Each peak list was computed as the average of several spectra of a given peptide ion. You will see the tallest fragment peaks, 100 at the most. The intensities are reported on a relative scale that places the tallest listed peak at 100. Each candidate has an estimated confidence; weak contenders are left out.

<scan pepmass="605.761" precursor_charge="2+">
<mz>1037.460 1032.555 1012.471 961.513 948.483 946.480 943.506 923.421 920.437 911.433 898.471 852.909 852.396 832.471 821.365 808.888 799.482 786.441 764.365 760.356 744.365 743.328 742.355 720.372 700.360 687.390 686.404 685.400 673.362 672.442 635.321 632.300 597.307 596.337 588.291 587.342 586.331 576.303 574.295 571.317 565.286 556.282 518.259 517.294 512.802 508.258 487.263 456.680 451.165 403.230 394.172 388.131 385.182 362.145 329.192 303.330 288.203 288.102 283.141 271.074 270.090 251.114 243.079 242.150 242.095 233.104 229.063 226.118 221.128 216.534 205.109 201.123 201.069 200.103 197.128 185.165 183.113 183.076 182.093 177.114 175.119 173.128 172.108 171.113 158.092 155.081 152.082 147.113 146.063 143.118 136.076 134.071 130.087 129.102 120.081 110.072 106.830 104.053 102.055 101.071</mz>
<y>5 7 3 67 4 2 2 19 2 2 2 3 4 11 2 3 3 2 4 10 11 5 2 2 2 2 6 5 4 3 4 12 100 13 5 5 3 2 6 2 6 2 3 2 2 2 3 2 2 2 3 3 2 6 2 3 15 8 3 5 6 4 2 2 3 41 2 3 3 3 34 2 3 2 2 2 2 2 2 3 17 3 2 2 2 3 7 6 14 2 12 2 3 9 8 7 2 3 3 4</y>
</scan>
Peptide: (ac)-MNYQNDDLR
Assignment confidence: 99%
PTMs: acetylation on the N-terminus; Calculated monoisotopic mass: 1209.5084 Da; Explained intensity: 23%; Bonds covered: 8 of 8; Protein match: Phospho-2-dehydro-3-deoxyheptonate aldolase, Phe-sensitive (aroG, P0AB91); Protein positions: 1-9; Stretches of unproven order: none
Fragment matches: 101.07 = Q immonium; 104.05 = M immonium; 136.08 = Y immonium; 146.06 = a1; 158.09 = y1-NH3; 175.12 = y1; 270.09 = b2-H2O; 271.07 = b2-NH3; 288.10 = b2; 288.20 = y2; 403.23 = y3; 451.17 = b3; 518.26 = y4; 632.30 = y5; 742.36 = y6-H2O; 743.33 = y6-NH3; 760.36 = y6; 923.42 = y7; 1037.46 = y8

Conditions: The sample comes from Escherichia coli. The spectra were recorded with HCD fragmentation.